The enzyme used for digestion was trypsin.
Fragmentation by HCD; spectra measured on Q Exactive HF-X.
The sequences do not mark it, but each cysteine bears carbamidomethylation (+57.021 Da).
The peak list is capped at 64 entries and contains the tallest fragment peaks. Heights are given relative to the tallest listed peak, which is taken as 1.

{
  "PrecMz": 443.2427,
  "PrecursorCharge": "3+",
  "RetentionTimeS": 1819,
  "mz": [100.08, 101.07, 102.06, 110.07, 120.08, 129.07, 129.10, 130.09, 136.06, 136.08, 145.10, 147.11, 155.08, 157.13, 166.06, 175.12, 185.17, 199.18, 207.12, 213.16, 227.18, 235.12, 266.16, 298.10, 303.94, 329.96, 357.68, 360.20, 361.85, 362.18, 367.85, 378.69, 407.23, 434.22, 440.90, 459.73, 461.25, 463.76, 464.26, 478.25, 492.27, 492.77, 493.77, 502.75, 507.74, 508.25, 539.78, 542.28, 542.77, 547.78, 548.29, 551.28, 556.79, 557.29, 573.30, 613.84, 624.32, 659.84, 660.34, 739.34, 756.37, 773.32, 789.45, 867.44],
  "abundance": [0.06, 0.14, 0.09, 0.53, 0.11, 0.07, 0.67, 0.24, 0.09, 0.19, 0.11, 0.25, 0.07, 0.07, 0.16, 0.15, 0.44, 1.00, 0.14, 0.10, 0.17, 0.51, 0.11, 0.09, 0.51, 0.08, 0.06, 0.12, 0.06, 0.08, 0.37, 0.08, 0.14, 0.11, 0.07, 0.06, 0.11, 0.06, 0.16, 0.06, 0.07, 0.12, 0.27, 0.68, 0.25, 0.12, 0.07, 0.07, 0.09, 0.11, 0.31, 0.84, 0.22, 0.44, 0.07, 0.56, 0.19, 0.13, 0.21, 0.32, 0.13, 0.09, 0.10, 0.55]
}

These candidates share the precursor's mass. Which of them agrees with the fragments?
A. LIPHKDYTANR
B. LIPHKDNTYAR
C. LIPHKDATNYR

Result: A, LIPHKDYTANR. Ion types: b and y; matched: 10 for A, 8 for B and 8 for C.

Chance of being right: 0.99
Assigned peaks:
ion	m/z
immonium H	110.07
immonium Y	136.08
y1	175.12
a2	199.18
b2	227.18
y3	360.20
y9+++	367.85
y7++	434.22
y4	461.25
y8++	502.75
y9-H2O++	542.28
y9-NH3++	542.77
y9++	551.28
y5	624.32
y6	739.34
y7	867.44